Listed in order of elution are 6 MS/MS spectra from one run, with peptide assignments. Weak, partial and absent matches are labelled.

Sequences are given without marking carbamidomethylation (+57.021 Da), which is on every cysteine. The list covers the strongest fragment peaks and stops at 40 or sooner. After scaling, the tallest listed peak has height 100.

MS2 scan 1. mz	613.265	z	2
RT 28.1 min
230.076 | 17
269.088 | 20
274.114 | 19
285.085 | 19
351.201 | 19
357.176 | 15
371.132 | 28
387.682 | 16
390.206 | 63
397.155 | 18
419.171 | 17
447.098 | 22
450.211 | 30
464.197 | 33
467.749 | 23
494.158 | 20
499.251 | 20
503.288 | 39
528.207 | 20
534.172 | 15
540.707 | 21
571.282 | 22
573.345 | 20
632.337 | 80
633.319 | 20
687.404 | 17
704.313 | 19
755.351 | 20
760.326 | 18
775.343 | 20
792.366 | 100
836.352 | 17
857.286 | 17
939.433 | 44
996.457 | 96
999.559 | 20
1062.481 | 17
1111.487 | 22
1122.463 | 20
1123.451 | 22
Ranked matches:
1. NDGFCEINTR - confident
Formula: C49H76N16O19S | Backbone bonds with an ion: 7 of 9
Fragment matches:
230.08 → b(2)
269.09 → b(3)-H2O
357.18 → int. EIN
387.68 → y(6)-H2O^2
390.21 → y(3)
503.29 → y(4)
632.34 → y(5)
775.34 → y(6)-NH3
792.37 → y(6)
939.43 → y(7)
996.46 → y(8)
1111.49 → y(9)

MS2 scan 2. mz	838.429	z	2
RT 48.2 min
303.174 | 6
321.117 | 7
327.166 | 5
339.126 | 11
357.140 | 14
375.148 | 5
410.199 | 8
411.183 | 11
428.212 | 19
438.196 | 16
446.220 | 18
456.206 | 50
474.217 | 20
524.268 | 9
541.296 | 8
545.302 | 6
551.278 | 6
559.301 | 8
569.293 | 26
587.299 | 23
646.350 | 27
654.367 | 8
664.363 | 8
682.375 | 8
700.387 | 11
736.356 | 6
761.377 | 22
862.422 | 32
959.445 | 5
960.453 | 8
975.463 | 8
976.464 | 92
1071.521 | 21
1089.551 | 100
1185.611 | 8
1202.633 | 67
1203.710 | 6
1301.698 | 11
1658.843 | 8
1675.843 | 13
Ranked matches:
1. EGSTVILNTDTEIQR - confident
Formula: C69H118N20O28 | Backbone bonds with an ion: 9 of 14
Fragment matches:
303.17 → y(2)
357.14 → b(4)-H2O
375.15 → b(4)
446.22 → a(5)
456.21 → b(5)-H2O
474.22 → b(5)
545.30 → y(4)
569.29 → b(6)-H2O
587.30 → b(6)
646.35 → y(5)
682.38 → b(7)-H2O
700.39 → b(7)
761.38 → y(6)
862.42 → y(7)
959.45 → y(8)-NH3
976.46 → y(8)
1089.55 → y(9)
1185.61 → y(10)-NH3
1202.63 → y(10)
1301.70 → y(11)
1675.84 → p

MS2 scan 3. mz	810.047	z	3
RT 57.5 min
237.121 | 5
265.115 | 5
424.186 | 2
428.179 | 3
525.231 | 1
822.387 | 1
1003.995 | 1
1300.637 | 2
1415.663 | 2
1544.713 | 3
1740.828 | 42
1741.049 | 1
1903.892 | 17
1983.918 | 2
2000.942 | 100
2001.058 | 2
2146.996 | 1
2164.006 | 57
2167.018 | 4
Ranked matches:
1. TYYPYPVEDEQECLNVRPR - fairly confident
Formula: C107H158N28O35S | Backbone bonds with an ion: 8 of 18
Fragment matches:
237.12 → a(2)
265.12 → b(2)
424.19 → int. YYP
428.18 → b(3)
525.23 → b(4)
822.39 → y(13)^2
1300.64 → y(10)
1415.66 → y(11)
1544.71 → y(12)
1740.83 → y(14)
1903.89 → y(15)
1983.92 → y(16)-NH3
2000.94 → y(16)
2164.01 → y(17)

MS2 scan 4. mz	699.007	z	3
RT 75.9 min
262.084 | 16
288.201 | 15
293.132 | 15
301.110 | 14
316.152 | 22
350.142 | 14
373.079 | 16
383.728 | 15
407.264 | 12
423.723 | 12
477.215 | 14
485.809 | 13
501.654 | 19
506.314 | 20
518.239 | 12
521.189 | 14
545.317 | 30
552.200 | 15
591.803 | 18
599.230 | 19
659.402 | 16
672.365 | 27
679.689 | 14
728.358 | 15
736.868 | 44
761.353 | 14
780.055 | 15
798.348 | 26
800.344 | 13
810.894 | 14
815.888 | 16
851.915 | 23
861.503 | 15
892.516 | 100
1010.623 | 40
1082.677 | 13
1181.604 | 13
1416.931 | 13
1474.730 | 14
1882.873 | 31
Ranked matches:
1. LTCTFSGFSSDPHLAWIR - fairly confident
Formula: C95H139N25O27S | Backbone bonds with an ion: 5 of 17
Fragment matches:
288.20 → y(2)
545.32 → y(4)
728.36 → y(13)-NH3^2
736.87 → y(13)^2
851.92 → y(15)-H2O^2
892.52 → y(7)
1181.60 → y(10)

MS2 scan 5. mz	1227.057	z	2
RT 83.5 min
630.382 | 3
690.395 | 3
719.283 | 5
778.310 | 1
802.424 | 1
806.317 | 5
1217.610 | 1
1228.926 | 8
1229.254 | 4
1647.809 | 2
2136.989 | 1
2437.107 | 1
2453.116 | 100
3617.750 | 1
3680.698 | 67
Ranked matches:
1. GCVCEISPCTGESCLIEILQK - tentative
Fragment matches:
630.38 → y(5)
719.28 → b(6)
806.32 → b(7)
1647.81 → y(14)
2136.99 → y(18)
2453.12 → p

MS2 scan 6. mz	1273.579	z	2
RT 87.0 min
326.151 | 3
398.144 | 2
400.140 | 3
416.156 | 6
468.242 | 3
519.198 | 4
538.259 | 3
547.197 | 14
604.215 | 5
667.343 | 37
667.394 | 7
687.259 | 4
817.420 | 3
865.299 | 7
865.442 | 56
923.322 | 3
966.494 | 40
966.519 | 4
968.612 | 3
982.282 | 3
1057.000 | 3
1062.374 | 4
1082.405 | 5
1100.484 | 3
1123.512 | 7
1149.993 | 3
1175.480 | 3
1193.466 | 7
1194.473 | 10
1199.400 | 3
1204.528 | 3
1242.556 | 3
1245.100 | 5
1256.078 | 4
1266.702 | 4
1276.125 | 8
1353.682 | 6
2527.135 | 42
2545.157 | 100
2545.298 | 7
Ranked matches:
1. FVFNMHDTDSDGTITLEEYRR - tentative
2. IHTGERPYVCERCENYFTSK - doubtful
More than one sequence is compatible with the scan.
Fragment matches (first sequence):
865.44 → y(6)
966.49 → y(7)
1194.47 → b(10)

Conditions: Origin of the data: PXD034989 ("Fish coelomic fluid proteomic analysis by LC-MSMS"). Whole fluids stacked on NuPAGE gel and in-gel trypsin digested; HPLC fractions digested in solution. nanoLC on Aurora C18 column with 120 min (fluids) or 40 min (fractions) gradient, timsTOF Pro PASEF DDA. The proteins were cleaved with trypsin. Analysis was carried out on timsTOF Pro.